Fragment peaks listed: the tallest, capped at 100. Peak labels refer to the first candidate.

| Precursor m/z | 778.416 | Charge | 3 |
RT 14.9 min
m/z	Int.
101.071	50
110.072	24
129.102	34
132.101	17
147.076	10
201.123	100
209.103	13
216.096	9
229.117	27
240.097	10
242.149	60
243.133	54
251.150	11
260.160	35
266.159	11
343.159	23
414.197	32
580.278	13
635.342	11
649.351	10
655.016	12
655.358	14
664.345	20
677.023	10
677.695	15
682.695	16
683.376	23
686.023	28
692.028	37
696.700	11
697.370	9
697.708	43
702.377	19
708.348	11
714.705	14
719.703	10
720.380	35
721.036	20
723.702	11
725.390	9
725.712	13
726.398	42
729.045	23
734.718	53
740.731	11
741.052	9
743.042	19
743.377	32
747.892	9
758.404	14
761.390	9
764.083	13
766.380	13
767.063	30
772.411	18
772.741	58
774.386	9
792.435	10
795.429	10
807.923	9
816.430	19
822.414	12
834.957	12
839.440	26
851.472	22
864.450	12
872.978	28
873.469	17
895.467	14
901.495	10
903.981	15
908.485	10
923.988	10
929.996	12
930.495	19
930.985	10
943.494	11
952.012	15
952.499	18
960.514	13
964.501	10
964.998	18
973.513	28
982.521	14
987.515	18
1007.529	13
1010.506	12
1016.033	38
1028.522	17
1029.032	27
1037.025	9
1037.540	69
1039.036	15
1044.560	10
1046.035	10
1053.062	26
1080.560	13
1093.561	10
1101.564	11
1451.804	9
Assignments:
y1 132.101
y2 260.160
y7 702.377
y8 839.440
y16 2+ 903.981
y17 2+ 960.514
y19 2+ 1053.062
b2 229.117
b3 343.159
b4 414.197
b6 664.345
b7 792.435
b13 2+ 747.892
b14 2+ 816.430
b15 2+ 872.978
b16 2+ 901.495
b17 2+ 929.996
b18 2+ 973.513
b19 2+ 1037.540
b20 2+ 1101.564
y2-H2O 242.149
y2-NH3 243.133
y8-NH3 822.414
y16-NH3 2+ 895.467
y17-NH3 2+ 952.012
y18-NH3 2+ 987.515
y19-NH3 2+ 1044.560
b14-NH3 2+ 807.923
b15-NH3 2+ 864.450
b18-H2O 2+ 964.501
b18-NH3 2+ 964.998
b19-H2O 2+ 1028.522
b19-NH3 2+ 1029.032
a2 201.123
precursor-H2O 3+ 772.411
precursor-NH3 3+ 772.741
SQ internal 216.096
LH internal 251.150
HK internal 266.159
immonium Q 101.071
immonium H 110.072
b17 2+ isotope 930.495
Best match: DLNALHKTTKSQ[Deamidated]RHLGGSQQL (70%) or DLNALHKTTKSQR[Deamidated]HLGGSQQL (15%) or something else (15%)
The peaks do not settle the modification site.
Taxon: Homo sapiens; Measured neutral mass: 2332.226 Da

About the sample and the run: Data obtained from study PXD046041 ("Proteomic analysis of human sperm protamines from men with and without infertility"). organism=Homo sapiens. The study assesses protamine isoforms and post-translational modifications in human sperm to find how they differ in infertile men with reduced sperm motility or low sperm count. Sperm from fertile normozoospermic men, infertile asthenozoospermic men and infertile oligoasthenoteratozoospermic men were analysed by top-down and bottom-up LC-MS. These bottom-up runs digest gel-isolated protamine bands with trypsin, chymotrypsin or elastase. Sample details: material: sperm; extract: acid-extracted protamines, gel bands of protamine 1 and 2. Protein cleavage by chymotrypsin. Note that the instrument was Orbitrap Fusion Lumos.